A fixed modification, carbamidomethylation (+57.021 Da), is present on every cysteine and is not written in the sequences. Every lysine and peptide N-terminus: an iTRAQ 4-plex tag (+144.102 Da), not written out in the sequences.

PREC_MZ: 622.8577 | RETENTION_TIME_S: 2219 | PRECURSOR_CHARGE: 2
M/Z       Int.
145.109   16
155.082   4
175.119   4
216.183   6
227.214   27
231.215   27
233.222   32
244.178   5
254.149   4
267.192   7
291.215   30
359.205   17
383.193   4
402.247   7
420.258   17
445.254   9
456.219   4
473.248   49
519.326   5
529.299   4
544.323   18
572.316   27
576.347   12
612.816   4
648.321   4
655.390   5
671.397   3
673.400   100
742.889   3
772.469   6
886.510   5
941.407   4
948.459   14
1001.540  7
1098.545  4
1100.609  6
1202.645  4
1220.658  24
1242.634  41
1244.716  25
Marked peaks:
145.109: tag ion
155.082: internal-PG
216.183: a1
244.178: b1
254.149: internal-VPG
291.215: y1
359.205: b2
383.193: internal-PGVE
402.247: y2-H2O
420.258: y2
445.254: a3
456.219: b3-NH3
473.248: b3
519.326: y3
544.323: a4
572.316: b4
576.347: y4
655.390: y5-H2O
673.400: y5
772.469: y6
886.510: y7
1001.540: y8
1244.716: precursor
Match: VDNVPGVEK, probability 99%
Modified residues: only the fixed ones
Precursor error: -0.6 ppm
Explained intensity: 64%
Backbone bonds with an ion: 8 of 8
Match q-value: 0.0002
Precursor neutral mass: 1243.701 Da

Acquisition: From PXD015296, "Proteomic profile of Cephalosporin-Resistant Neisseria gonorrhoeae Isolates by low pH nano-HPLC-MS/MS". Source organism: Neisseria gonorrhoeae. Sample conditions: material: cells; medium: GC agar; time: 20 h growth; extract: whole-cell lysate, tryptic peptides; itraq channels: reference strain ATCC 49226 (114) and three cephalosporin-resistant clinical isolates (115, 116, 117). The digesting enzyme was trypsin. Data were collected on Q Exactive.